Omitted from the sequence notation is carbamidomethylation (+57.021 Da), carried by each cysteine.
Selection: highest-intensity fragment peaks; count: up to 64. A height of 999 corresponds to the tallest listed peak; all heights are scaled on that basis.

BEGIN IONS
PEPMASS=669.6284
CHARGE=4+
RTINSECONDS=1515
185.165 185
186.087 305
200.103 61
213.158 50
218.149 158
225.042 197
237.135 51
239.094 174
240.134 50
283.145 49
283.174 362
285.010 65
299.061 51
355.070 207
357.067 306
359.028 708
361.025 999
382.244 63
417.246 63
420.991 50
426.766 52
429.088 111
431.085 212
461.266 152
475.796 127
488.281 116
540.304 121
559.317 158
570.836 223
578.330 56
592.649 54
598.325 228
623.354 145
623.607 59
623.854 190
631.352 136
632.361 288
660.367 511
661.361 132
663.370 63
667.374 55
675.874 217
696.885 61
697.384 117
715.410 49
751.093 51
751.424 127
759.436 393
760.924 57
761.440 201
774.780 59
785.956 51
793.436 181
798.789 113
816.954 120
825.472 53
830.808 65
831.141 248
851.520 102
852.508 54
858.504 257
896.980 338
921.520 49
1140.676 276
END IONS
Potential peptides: {"ANPAAARAPSAKGTISAPGKVVTAAAQAK": "90%"}
Modified residues: none
Error: -1.3 ppm
Matched intensity: 33%
Bonds covered: 11 of 28
From protein: Treacle protein (TCOF1, Q13428)
Fragment annotation:
- 660.367: y7+
- 759.436: y8+
- 283.174: PGK internal
- 186.087: b2+
- 1140.676: y12+
- 858.504: y9+
- 570.836: y12++
- 218.149: y2+
- 559.317: y6+
- 623.354: y27++++
- 751.424: y24+++ 13C
- 488.281: y5+
- 830.808: y27+++
- 382.244: PGKV internal
- 417.246: y4+
- 774.780: y25+++
- 623.607: y27++++ 13C
- 751.093: y24+++
- 240.134: PAA internal

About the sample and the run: The biological material was derived from Homo sapiens. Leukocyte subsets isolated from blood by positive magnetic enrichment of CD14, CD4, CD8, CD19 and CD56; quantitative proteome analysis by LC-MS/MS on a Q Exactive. Experimental condition: clinical group: rheumatoid arthritis; material: CD14+ monocytes; method: LC-MS/MS Q Exactive. The proteins were cleaved with trypsin. These are HCD spectra.